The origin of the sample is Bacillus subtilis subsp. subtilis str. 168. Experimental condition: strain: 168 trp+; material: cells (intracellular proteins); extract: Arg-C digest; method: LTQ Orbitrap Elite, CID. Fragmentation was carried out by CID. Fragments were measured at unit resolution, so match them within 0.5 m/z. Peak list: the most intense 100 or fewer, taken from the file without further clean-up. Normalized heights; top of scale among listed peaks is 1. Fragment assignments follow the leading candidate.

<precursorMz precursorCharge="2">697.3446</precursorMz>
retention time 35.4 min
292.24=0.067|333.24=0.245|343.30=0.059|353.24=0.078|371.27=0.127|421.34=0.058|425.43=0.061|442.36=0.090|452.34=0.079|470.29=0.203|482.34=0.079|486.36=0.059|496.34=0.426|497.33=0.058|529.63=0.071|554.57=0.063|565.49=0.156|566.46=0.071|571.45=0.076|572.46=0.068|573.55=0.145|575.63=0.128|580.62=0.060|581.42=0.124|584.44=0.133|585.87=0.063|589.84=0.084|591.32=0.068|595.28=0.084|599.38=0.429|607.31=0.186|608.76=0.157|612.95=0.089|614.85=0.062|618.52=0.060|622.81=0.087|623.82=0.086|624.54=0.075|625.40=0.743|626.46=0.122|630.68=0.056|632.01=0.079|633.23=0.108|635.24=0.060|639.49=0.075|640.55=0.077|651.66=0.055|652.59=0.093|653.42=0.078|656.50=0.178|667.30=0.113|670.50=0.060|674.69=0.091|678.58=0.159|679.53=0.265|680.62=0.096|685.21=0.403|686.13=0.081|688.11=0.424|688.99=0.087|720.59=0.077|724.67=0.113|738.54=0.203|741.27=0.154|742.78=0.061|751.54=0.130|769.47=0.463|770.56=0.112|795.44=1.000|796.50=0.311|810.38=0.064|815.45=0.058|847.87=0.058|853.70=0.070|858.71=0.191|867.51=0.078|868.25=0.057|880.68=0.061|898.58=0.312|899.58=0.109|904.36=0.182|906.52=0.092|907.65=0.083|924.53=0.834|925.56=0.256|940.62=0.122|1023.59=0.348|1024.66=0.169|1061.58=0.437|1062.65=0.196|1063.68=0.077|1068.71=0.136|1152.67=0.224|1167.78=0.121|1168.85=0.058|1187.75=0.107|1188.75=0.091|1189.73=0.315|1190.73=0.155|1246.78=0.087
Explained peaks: 333.24 y3, 496.34 y4, 625.40 y5, 738.54 y6, 795.44 y7, 924.53 y8, 1023.59 y9, 1152.67 y10, 371.27 b4, 470.29 b5, 599.38 b6, 656.50 b7, 769.47 b8, 898.58 b9, 1061.58 b10, 1189.73 b11, 1246.78 b12, 607.31 y5-H2O, 906.52 y8-H2O, 353.24 b4-H2O, 452.34 b5-H2O, 581.42 b6-H2O, 751.54 b8-H2O, 880.68 b9-H2O, 343.30 a4, 442.36 a5, 571.45 a6, 688.11 parent-H2O 2+, 497.33 y4 M+1, 626.46 y5 M+1, 770.56 b8 M+1, 796.50 y7 M+1, 899.58 b9 M+1, 925.56 y8 M+1, 1024.66 y9 M+1, 1062.65 b10 M+1, 1190.73 b11 M+1
Likeliest peptide: AGIEVEGIEYKGE [99%]
Elemental formula: C61H96N14O23; Mass error: -1.9 ppm; Bond coverage: 10 of 12; From protein: Phenylalanine--tRNA ligase beta subunit (pheT, P17922); Location: 29-41; Cleavage: one end was not made by the enzyme